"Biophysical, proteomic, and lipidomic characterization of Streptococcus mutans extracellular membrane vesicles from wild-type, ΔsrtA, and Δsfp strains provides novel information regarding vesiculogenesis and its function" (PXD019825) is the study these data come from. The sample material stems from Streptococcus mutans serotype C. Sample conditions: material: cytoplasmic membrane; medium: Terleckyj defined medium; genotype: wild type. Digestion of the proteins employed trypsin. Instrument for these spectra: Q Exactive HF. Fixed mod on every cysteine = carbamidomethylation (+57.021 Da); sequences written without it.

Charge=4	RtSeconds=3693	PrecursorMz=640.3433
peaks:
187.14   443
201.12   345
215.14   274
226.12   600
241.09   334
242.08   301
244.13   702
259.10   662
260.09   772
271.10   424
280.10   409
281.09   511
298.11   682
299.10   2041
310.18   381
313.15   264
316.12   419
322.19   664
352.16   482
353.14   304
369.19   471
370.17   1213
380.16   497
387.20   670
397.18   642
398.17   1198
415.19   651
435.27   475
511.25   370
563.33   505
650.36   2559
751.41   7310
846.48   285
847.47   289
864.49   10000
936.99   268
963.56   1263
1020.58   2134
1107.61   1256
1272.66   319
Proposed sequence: SGDLVTITKNEKPNYKDFVVYK
Conf.: tentative
Lower-ranked matches: n/a
Observed mass: 2557.344 Da
Identified fragments: y2 +YK 310.18, y10 1272.66, y15^2+ 936.99, b3 +SGD 260.09, b3-H2O 242.08